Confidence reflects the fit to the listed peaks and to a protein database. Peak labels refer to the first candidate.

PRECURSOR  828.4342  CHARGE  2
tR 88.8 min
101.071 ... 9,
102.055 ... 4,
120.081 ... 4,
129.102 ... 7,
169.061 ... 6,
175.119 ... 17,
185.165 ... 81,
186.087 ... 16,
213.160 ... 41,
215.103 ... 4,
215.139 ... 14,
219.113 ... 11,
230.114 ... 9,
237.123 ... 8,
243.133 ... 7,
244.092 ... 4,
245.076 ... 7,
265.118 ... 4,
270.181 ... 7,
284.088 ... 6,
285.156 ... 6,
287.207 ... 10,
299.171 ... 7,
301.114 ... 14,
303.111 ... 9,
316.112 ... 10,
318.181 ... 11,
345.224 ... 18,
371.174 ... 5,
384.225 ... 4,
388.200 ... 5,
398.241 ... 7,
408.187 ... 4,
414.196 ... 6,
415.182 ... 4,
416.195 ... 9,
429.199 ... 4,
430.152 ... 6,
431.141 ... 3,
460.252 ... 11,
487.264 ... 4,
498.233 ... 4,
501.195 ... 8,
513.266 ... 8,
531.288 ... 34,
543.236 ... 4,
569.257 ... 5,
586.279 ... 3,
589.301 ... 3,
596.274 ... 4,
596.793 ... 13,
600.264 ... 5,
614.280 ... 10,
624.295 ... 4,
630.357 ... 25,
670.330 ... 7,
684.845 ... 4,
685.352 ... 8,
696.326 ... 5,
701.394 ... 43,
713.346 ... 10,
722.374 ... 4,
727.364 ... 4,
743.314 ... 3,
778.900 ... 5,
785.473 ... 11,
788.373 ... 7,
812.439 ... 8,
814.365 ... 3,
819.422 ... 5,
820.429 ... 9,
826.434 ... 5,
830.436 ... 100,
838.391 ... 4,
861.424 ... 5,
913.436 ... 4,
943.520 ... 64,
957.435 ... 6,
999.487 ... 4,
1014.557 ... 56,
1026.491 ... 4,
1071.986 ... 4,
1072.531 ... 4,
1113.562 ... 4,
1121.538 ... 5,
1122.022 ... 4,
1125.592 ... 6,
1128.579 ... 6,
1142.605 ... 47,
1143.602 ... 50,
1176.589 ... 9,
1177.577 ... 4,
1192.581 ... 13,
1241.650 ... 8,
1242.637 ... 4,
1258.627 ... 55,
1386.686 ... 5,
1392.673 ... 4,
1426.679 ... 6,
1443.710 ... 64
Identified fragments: 175.119 y1 +R; 345.224 y3 +AV; 460.252 y4 +D; 531.288 y5 +A; 630.357 y6 +V; 701.394 y7 +A; 830.436 y8 +E; 943.520 y9 +I; 1014.557 y10 +A; 1143.602 y11 +E; 1258.627 y12 +D; 1386.686 y13 +Q; 1443.710 y14 +G; 778.900 y15^2 +I; 213.160 b2 +VI; 270.181 b3 +G; 398.241 b4 +Q; 513.266 b5 +D; 713.346 b7 +EA; 826.434 b8 +I; 684.845 y13-H2O^2; 1426.679 y14-NH3; 624.295 b6-H2O; 696.326 b7-NH3; 185.165 a2; 685.352 a7; 819.422 prec-H2O^2; 186.087 internal GQ; 215.139 internal IE-CO; 243.133 internal IE; 244.092 internal QD; 245.076 internal DE; 299.171 internal IGQ; 301.114 internal GQD; 316.112 internal DEA; 414.196 internal IGQD; 429.199 internal DEAI; 101.071 immonium Q; 102.055 immonium E
First choice: VIGQDEAIEAVADAVR (0.99)
Mods: none
Chemical formula: C70H118N20O26
Precursor error: +0.7 ppm
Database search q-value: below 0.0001
Order taken from the database: A14-V15

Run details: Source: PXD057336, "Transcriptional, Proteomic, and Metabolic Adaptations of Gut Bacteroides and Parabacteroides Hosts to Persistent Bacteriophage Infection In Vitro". Proteolysis: trypsin. Run on Orbitrap Exploris 480, fragmented with HCD.